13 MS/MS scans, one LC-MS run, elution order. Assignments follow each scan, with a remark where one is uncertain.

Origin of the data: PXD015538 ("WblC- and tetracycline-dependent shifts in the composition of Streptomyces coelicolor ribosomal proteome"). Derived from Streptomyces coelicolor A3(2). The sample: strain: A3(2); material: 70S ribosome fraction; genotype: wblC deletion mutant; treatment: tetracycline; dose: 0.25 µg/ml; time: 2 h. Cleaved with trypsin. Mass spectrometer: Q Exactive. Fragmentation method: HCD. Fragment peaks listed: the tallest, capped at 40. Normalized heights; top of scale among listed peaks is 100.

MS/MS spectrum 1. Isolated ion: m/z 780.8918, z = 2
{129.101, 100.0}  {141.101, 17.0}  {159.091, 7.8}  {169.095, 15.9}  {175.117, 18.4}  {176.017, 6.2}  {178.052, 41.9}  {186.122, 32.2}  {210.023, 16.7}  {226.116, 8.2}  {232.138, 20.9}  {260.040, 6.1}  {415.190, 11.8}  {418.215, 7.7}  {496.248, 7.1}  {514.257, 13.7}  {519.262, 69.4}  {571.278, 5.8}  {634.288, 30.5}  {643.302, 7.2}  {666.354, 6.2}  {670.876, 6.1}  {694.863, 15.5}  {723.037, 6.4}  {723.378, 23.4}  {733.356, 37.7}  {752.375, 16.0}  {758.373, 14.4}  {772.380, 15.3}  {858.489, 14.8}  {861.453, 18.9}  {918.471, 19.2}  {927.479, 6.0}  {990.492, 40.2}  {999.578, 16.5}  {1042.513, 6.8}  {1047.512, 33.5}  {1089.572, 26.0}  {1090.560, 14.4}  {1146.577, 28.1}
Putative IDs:
1) DGGGKVEK(cam)VDTWGR	more likely than not, 75%
Measured neutral mass: 1559.769 Da
Peak identities:
- 175.12: y1
- 232.14: y2
- 418.22: y3
- 519.26: y4
- 634.29: y5
- 733.36: y6
- 918.47: y7
- 1047.51: y8
- 1146.58: y9
- 666.35: y11(2+)
- 694.86: y12(2+)
- 723.38: y13(2+)
- 415.19: b5
- 514.26: b6
- 643.30: b7
- 927.48: b9
- 1042.51: b10
- 496.25: b6-H2O
- 186.12: internal GK
- 159.09: immonium W

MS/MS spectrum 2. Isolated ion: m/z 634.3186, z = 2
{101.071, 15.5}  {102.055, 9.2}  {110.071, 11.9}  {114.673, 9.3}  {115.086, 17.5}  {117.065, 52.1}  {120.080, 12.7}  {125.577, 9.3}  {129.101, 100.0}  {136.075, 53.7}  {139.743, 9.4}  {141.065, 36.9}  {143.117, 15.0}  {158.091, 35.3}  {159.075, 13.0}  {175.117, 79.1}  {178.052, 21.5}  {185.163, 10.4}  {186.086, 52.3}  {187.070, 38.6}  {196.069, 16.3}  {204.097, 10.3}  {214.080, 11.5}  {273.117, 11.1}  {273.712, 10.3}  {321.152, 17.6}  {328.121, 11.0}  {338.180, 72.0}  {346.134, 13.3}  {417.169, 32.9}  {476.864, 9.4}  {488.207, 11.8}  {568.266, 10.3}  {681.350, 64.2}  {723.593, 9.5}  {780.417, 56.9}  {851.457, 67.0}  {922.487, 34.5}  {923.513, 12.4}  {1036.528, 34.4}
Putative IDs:
1) (cam)-SSNAAVLTEYR	about even, 40%
Measured neutral mass: 1266.623 Da
Peak identities:
- 175.12: y1
- 338.18: y2
- 568.27: y4
- 681.35: y5
- 780.42: y6
- 851.46: y7
- 922.49: y8
- 1036.53: y9
- 346.13: b3
- 417.17: b4
- 488.21: b5
- 158.09: y1-NH3
- 321.15: y2-NH3
- 214.08: b2-H2O
- 328.12: b3-H2O
- 117.07: a1
- 204.10: a2
- 186.09: internal NA
- 273.12: internal SNA
- 102.06: immonium E
- 136.08: immonium Y

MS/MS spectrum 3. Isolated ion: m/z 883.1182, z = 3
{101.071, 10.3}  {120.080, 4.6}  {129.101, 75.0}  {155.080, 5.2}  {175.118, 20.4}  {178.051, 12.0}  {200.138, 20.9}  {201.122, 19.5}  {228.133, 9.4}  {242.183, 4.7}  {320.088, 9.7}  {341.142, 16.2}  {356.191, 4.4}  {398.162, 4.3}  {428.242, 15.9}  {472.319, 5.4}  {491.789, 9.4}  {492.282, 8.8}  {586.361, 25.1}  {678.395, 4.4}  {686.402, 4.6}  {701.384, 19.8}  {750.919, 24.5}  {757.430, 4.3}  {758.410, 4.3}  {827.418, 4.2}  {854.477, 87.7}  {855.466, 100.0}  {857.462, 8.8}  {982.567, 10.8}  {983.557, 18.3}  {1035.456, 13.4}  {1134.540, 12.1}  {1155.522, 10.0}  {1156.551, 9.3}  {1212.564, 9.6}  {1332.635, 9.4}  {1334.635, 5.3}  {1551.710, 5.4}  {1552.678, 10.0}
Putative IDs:
1) NLQQGDRVEN(deam)GPGADIKPGNNLALR	about even, 60%
2) NLQQGDRVENGPGADIKPGN(deam)NLALR	less likely, 25%
Positional isomers that this scan does not fully resolve.
Measured neutral mass: 2646.333 Da
Peak identities for the leading candidate:
- 175.12: y1
- 472.32: y4
- 586.36: y5
- 757.43: y7
- 854.48: y8
- 982.57: y9
- 491.79: y9(2+)
- 228.13: b2
- 356.19: b3
- 1155.52: b10
- 1212.56: b11
- 1552.68: b15
- 200.14: a2
- 341.14: internal PGAD
- 101.07: immonium Q

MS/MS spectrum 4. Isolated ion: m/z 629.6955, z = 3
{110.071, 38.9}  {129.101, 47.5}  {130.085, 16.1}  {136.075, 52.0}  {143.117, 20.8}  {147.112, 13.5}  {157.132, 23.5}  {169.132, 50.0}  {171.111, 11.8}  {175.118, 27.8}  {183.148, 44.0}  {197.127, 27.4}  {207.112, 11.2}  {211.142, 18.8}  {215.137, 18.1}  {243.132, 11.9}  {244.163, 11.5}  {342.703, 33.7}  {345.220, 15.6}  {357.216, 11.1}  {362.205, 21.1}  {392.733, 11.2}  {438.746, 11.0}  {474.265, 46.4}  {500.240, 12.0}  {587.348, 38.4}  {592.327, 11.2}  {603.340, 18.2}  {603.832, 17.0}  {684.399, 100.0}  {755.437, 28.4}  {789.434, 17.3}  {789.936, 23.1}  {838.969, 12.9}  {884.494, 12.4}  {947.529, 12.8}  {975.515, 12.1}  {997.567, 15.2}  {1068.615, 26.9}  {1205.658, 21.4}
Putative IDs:
1) IPVGTTIHAIELRPGGGAK	highly likely, 90%
Modifications: none | Formula: C84H143N25O24 | Calculated mass: 1886.0738 Da | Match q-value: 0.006 | Measured neutral mass: 1886.065 Da
Peak identities:
- 147.11: y1
- 755.44: y8
- 884.49: y9
- 997.57: y10
- 1068.62: y11
- 1205.66: y12
- 603.34: y12(2+)
- 789.43: y16(2+)
- 838.97: y17(2+)
- 211.14: b2
- 129.10: y1-H2O
- 130.09: y1-NH3
- 183.15: a2
- 110.07: immonium H
- 789.94: y16(2+) iso1

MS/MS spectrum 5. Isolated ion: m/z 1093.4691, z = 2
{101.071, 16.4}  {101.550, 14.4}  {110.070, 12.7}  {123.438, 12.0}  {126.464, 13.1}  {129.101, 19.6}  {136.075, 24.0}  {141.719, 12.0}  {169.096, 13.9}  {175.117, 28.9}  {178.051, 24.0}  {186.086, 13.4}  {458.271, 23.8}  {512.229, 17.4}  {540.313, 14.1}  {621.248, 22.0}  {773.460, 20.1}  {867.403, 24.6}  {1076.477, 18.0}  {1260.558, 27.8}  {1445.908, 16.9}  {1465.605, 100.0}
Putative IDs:
1) GGEVDYVPGDDVDYMDVSPR isolated at M+1	highly likely, 90%
Modifications: none | Formula: C93H137N23O36S | Calculated mass: 2183.9317 Da | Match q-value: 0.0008 | Measured neutral mass: 2184.924 Da (M+1 peak)
Peak identities:
- 175.12: y1
- 458.27: y4
- 867.40: y7
- 1465.61: y13
- 621.25: b6
- 136.08: immonium Y

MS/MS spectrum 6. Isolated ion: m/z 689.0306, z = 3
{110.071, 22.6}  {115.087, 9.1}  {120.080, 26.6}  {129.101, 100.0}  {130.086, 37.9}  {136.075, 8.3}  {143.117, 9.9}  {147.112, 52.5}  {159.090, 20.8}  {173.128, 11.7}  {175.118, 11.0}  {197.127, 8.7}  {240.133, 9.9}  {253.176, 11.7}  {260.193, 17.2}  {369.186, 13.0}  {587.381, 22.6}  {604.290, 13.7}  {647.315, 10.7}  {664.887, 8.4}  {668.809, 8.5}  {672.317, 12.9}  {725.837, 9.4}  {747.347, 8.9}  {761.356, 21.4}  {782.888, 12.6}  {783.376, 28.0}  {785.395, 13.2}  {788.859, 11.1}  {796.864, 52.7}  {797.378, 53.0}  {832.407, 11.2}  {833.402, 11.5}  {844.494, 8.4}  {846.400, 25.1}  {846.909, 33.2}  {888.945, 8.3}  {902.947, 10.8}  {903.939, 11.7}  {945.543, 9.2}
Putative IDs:
1) RPDGSYIRFDENAAVILK isolated at M+1	almost certain, 99%
Modifications: none | Formula: C92H146N26O28 | Calculated mass: 2063.0800 Da | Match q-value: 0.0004 | Measured neutral mass: 2064.070 Da (M+1 peak)
Peak identities:
- 147.11: y1
- 260.19: y2
- 369.19: b3
- 604.29: b10(2+)
- 668.81: b11(2+)
- 725.84: b12(2+)
- 761.36: b13(2+)
- 796.86: b14(2+)
- 846.40: b15(2+)
- 902.95: b16(2+)
- 129.10: y1-H2O
- 130.09: y1-NH3
- 120.08: immonium F
- 136.08: immonium Y

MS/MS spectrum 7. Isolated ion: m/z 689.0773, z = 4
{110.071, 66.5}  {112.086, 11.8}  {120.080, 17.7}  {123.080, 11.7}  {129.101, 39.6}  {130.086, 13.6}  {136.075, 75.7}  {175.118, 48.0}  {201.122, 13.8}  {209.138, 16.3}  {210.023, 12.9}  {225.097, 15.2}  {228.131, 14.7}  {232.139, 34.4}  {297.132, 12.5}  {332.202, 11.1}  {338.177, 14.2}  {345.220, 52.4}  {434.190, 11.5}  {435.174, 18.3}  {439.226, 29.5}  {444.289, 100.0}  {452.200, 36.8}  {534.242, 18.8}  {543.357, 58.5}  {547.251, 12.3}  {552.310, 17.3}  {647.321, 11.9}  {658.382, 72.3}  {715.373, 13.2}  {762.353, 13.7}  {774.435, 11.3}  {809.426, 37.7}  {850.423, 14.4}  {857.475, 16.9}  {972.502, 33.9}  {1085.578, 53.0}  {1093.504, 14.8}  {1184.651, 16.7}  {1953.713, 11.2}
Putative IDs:
1) AGVVQEVSADYITTTNDDGTYITYR isolated at M+1	highly likely, 90%
Modifications: none | Formula: C119H182N30O45 | Calculated mass: 2751.2875 Da | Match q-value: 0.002 | Measured neutral mass: 2752.280 Da (M+1 peak)
Peak identities:
- 175.12: y1
- 338.18: y2
- 439.23: y3
- 552.31: y4
- 715.37: y5
- 228.13: b3
- 112.09: immonium R-NH3
- 136.08: immonium Y

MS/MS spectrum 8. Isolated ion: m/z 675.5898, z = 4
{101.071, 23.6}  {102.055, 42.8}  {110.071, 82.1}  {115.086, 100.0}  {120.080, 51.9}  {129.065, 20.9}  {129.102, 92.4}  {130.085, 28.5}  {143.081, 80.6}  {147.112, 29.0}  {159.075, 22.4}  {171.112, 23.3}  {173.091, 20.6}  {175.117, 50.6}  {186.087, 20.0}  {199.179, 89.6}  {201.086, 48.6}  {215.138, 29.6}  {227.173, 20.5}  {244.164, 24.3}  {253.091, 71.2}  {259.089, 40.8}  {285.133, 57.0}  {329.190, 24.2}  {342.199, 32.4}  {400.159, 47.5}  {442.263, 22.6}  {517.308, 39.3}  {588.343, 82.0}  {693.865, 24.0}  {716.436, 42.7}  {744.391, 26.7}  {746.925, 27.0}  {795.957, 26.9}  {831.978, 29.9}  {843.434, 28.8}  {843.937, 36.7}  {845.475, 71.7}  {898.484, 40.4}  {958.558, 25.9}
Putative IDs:
1) AAEELVFHDPTTGAANDIEKATGLAR isolated at M+2	highly likely, 90%
Modifications: none | Formula: C116H185N33O41 | Calculated mass: 2696.3406 Da | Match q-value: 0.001 | Measured neutral mass: 2698.330 Da (M+2 peak)
Peak identities:
- 175.12: y1
- 517.31: y5
- 588.34: y6
- 716.44: y7
- 845.48: y8
- 958.56: y9
- 693.87: y14(2+)
- 744.39: y15(2+)
- 843.43: y17(2+)
- 143.08: b2
- 115.09: a2
- 101.07: internal GA-CO
- 129.07: internal GA
- 159.08: internal TG
- 171.11: internal GL
- 173.09: internal AT
- 186.09: internal AN
- 201.09: internal AE
- 253.09: internal HD
- 259.09: internal EE
- 285.13: internal FH
- 342.20: internal ELV
- 400.16: internal FHD
- 442.26: internal IEKA
- 102.06: immonium E
- 110.07: immonium H
- 120.08: immonium F
- 843.94: y17(2+) iso1

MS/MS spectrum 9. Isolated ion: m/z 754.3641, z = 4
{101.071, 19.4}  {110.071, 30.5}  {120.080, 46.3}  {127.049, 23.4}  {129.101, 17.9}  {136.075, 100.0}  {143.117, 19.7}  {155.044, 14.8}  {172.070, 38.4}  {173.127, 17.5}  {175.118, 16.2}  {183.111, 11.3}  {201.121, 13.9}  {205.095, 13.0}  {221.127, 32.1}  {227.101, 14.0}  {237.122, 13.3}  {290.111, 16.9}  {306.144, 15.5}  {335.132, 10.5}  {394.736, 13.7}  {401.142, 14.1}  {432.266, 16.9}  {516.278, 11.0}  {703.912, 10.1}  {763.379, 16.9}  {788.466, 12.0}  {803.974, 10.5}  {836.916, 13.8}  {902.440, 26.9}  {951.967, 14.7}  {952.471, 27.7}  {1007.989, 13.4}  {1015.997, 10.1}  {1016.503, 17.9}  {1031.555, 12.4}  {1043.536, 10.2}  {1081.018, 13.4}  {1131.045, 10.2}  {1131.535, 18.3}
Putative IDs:
1) GNYTFGLTEQVMFHEIDQDKIDRTR isolated at M+1	almost certain, 99%
Modifications: none | Formula: C131H201N37O43S | Calculated mass: 3012.4400 Da | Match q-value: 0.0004 | Measured neutral mass: 3013.427 Da (M+1 peak)
Peak identities:
- 175.12: y1
- 432.27: y3
- 788.47: y6
- 394.74: y6(2+)
- 1031.56: y8
- 516.28: y8(2+)
- 763.38: y12(2+)
- 836.92: y13(2+)
- 902.44: y14(2+)
- 951.97: y15(2+)
- 1016.00: y16(2+)
- 1131.05: y18(2+)
- 172.07: b2
- 335.13: b3
- 155.04: b2-NH3
- 205.10: internal FG
- 306.14: internal TFG
- 101.07: immonium Q
- 110.07: immonium H
- 120.08: immonium F
- 136.08: immonium Y
- 952.47: y15(2+) iso1
- 1016.50: y16(2+) iso1

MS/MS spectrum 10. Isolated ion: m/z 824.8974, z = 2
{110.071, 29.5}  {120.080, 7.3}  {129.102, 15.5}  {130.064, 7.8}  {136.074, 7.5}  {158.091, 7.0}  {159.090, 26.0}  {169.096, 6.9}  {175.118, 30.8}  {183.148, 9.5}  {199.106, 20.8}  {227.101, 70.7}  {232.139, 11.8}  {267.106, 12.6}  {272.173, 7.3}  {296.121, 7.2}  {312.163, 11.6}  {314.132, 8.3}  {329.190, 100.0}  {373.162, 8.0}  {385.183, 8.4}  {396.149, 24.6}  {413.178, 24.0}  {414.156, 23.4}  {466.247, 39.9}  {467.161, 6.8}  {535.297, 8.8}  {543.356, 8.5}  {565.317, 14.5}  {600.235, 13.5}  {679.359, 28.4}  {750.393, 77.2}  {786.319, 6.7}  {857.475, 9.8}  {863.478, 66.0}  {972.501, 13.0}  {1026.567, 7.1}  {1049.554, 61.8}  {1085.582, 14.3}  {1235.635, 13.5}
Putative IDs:
1) (carb)-GSPEWWIANVHPGR	highly likely, 85%
Modifications: carbamylation on the N-terminus | Formula: C75H105N23O20 | Calculated mass: 1647.7906 Da | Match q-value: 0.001 | Measured neutral mass: 1647.780 Da
Peak identities:
- 175.12: y1
- 232.14: y2
- 329.19: y3
- 466.25: y4
- 565.32: y5
- 679.36: y6
- 750.39: y7
- 863.48: y8
- 1049.55: y9
- 1235.64: y10
- 414.16: b4
- 600.24: b5
- 786.32: b6
- 158.09: y1-NH3
- 312.16: y3-NH3
- 267.11: b3-H2O
- 396.15: b4-H2O
- 199.11: internal PE-CO
- 227.10: internal PE
- 296.12: internal SPE-H2O
- 314.13: internal SPE
- 373.16: internal WW
- 413.18: internal PEW
- 110.07: immonium H
- 159.09: immonium W

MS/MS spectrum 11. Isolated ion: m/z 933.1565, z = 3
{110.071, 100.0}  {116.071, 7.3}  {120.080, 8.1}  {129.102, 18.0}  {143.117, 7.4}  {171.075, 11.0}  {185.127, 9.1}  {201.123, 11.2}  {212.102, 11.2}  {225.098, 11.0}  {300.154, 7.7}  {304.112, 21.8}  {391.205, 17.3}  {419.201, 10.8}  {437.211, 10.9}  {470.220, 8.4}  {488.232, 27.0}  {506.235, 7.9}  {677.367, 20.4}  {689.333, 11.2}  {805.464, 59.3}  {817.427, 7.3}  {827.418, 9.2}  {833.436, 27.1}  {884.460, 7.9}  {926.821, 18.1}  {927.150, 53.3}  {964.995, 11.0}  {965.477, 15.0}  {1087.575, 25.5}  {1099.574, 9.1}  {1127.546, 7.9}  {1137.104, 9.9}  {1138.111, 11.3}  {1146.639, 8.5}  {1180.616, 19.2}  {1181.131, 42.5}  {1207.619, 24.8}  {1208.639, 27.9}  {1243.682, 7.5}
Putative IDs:
1) EGIHSVGELVARSEADLLDIRNFGAK isolated at M+1	about even, 60%
Measured neutral mass: 2796.448 Da (M+1 peak)
Peak identities:
- 805.46: y7
- 1087.58: y20(2+)
- 1137.10: y21(2+)
- 1180.62: y22(2+)
- 300.15: b3
- 437.21: b4
- 129.10: y1-H2O
- 201.12: y2-NH3
- 1243.68: y11-H2O
- 419.20: b4-H2O
- 506.24: b5-H2O
- 926.82: parent-H2O(3+)
- 927.15: parent-NH3(3+)
- 225.10: internal HS
- 110.07: immonium H
- 120.08: immonium F

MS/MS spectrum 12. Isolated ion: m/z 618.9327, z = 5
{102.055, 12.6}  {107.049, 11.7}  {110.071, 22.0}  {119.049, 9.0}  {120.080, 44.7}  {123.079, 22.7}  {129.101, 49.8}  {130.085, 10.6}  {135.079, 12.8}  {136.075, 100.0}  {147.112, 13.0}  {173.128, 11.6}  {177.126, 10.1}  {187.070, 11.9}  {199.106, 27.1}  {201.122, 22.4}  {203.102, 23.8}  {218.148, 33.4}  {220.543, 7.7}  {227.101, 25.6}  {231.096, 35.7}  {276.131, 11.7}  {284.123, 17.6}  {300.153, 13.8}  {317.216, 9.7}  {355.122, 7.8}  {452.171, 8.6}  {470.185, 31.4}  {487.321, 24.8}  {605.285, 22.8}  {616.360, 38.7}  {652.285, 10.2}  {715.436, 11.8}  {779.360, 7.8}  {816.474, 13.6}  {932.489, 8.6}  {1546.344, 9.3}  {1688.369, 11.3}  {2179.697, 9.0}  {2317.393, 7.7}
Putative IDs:
1) TEFQVVNLDKLAALYPEGGEVTVEGLVAK isolated at M+1	highly likely, 90%
Modifications: none | Formula: C140H225N33O45 | Calculated mass: 3088.6332 Da | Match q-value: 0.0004 | Measured neutral mass: 3089.627 Da (M+1 peak)
Peak identities:
- 147.11: y1
- 218.15: y2
- 317.22: y3
- 487.32: y5
- 616.36: y6
- 715.44: y7
- 816.47: y8
- 231.10: b2
- 605.29: b5
- 129.10: y1-H2O
- 130.09: y1-NH3
- 201.12: y2-NH3
- 203.10: a2
- 187.07: internal EG
- 199.11: internal PE-CO
- 227.10: internal PE
- 276.13: internal FQ
- 284.12: internal PEG
- 300.15: internal EGL
- 470.19: internal PEGGE
- 102.06: immonium E
- 120.08: immonium F
- 136.08: immonium Y

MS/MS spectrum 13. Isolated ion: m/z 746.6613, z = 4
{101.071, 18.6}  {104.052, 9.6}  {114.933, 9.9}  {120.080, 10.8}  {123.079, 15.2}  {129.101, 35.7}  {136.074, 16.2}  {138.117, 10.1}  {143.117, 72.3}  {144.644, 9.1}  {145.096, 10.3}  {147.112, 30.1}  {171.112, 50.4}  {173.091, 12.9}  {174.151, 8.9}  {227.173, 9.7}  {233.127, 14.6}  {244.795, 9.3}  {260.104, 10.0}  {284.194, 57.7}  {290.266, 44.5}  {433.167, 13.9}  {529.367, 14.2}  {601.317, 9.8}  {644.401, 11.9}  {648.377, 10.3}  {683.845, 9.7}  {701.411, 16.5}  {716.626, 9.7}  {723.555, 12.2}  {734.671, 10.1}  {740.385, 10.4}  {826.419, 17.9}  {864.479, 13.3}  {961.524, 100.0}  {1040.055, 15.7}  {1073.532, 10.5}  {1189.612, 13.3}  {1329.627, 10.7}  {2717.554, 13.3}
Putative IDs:
1) AVILTPTRELAMQVADALQPYGDVLGLK isolated at M+1	highly likely, 90%
Modifications: none | Formula: C134H224N34O40S | Calculated mass: 2981.6260 Da | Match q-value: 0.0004 | Measured neutral mass: 2982.616 Da (M+1 peak)
Peak identities:
- 147.11: y1
- 529.37: y5
- 644.40: y6
- 701.41: y7
- 864.48: y8
- 961.52: y9
- 171.11: b2
- 284.19: b3
- 129.10: y1-H2O
- 143.12: a2
- 227.17: internal IL
- 260.10: internal MQ
- 433.17: internal PYGD
- 101.07: immonium Q
- 104.05: immonium M
- 136.07: immonium Y